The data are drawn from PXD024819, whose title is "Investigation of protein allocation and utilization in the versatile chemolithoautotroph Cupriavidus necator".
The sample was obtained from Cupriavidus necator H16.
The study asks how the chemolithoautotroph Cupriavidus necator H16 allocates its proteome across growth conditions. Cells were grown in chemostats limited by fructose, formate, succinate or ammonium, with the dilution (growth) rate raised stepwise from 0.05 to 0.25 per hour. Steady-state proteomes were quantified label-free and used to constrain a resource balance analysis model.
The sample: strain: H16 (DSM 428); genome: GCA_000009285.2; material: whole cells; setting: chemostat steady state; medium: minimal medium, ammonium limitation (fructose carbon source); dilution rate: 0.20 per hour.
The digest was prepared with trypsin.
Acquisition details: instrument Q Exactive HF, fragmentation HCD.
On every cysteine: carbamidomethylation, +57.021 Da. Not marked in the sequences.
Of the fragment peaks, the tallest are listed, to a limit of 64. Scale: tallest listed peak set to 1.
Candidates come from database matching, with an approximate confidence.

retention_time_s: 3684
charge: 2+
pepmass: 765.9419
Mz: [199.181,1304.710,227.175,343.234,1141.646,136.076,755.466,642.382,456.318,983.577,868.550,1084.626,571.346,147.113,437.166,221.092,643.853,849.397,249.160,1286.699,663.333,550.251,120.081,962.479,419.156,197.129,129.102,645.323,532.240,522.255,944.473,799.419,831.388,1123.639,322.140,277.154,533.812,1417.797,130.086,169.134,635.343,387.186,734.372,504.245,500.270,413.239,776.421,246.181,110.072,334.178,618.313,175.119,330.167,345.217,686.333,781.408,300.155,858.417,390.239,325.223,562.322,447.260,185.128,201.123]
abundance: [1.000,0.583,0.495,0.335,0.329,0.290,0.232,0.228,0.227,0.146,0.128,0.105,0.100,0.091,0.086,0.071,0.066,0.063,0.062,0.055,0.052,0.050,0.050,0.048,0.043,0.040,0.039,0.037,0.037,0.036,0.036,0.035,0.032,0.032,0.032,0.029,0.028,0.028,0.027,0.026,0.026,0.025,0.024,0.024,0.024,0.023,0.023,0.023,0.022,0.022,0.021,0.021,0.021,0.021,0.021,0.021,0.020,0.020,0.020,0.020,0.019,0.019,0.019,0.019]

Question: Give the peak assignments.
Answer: y1 +K at 147.113; y2 +V at 246.181; y3 +P at 343.234; y4 +L at 456.318; y5 +D at 571.346; y6 +A at 642.382; y7 +L at 755.466; y8 +L at 868.550; y9 +D at 983.577; y10 +T at 1084.626; y11 +G at 1141.646; y12 +Y at 1304.710; y13 +I at 1417.797; b2 +II at 227.175; b3 +Y at 390.239; b4 +G at 447.260; b6 +TD at 663.333; b7 +L at 776.421; y1-H2O at 129.102; y1-NH3 at 130.086; y3-H2O at 325.223; y10-H2O²⁺ at 533.812; y11-H2O at 1123.639; y11-H2O²⁺ at 562.322; y12-H2O at 1286.699; y12-H2O²⁺ at 643.853; b6-H2O at 645.323; a2 at 199.181; a6 at 635.343; internal PV-CO at 169.134; internal LA at 185.128; internal PV at 197.129; internal YG at 221.092; internal IY-CO at 249.160; internal IY at 277.154; internal LAD at 300.155; internal YGT at 322.140; internal TDL at 330.167; internal IYG at 334.178; internal GTDL at 387.186; internal DLLA at 413.239; internal YGTD at 437.166; immonium Y at 136.076

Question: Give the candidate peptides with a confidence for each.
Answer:
- IIYGTDLLADLPVK (99%)